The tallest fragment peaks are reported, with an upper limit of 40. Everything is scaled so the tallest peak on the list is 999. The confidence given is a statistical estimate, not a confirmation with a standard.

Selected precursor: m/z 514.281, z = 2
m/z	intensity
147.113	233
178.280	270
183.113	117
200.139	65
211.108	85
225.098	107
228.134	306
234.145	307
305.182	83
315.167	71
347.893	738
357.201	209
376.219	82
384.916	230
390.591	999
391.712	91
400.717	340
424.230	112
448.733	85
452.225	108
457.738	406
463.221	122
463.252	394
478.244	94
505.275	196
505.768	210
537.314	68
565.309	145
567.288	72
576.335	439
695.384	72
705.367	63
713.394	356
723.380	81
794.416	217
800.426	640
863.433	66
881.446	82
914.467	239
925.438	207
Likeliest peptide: LNSHLSAASK, probability 99%
Chemical formula: C43H74N14O15; Theoretical neutral mass: 1026.5458 Da; Intensity explained: 68%; Bond coverage: 9 of 9; Observed mass: 1026.547 Da
Peaks accounted for: y8 800.426, y6 576.335, y9++ 457.738, y5 463.252, y7 713.394, y8++ 400.717, y2 234.145, b2 228.134, y9 914.467, y1 147.113, b8 794.416, precursor-NH3++ 505.768, y7++ 357.201, precursor-H2O++ 505.275, b5 565.309, a4 424.230, b4 452.225, internal SH 225.098, y8-H2O++ 391.712, b2-NH3 211.108, y9-H2O++ 448.733, y3 305.182, y4 376.219, b9 881.446, b7 723.380, y7-H2O 695.384, b3 315.167, a5 537.314, b9-H2O 863.433, a2 200.139, b7-H2O 705.367

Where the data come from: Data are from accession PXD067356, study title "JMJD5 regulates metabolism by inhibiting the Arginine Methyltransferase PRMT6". The study's record names Homo sapiens and Mus musculus. Sample conditions: genotype: JMJD5 wild type. Cleaved with trypsin. Which instrument and fragmentation? Orbitrap Fusion Lumos and HCD.